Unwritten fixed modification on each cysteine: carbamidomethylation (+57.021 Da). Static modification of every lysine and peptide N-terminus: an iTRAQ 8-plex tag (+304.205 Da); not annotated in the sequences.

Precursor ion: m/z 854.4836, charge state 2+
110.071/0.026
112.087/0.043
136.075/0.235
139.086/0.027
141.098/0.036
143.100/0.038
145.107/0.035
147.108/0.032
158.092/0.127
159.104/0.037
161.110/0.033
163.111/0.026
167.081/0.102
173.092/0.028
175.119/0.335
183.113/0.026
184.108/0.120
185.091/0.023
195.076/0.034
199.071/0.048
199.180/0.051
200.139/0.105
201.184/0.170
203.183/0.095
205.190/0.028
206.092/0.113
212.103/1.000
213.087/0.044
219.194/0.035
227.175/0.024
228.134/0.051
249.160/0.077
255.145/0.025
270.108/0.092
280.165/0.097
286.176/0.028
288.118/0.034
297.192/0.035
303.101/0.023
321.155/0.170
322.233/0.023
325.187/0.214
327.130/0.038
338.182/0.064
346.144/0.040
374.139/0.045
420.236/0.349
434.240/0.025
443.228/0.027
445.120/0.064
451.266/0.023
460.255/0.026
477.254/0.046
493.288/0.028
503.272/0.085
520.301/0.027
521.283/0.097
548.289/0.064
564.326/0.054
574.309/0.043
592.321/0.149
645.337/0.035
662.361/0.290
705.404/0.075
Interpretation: DTALLLDPNIYR
Estimated probability: 99%
Next best: none close
Monoisotopic mass: 1706.9510 Da | Precursor mass error: +1.0 ppm | Matched intensity: 46% | Bond coverage: 8 of 11 | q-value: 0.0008 | Source protein: AE binding protein 2 (Aebp2, A0A8I6A054) | Location: 475-486
Assigned peaks:
  112.087 imm(R-NH3)
  136.075 imm(Y)
  158.092 y1-NH3
  175.119 y1
  286.176 int(TAL)
  321.155 y2-NH3
  325.187 int(PNI)
  327.130 int(DPN)
  338.182 y2
  420.236 b1
  434.240 y3-NH3
  451.266 y3
  493.288 a2
  503.272 b2-H2O
  521.283 b2
  548.289 y4-NH3
  564.326 a3
  574.309 b3-H2O
  592.321 b3
  645.337 y5-NH3
  662.361 y5
  705.404 b4

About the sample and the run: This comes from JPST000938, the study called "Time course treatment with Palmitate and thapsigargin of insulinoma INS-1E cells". The sample was taken from Rattus rattus. Recorded for this sample: material: INS-1E insulinoma cells; strain: INS-1E. Enzyme: trypsin. Measured on LTQ Orbitrap Velos (HCD).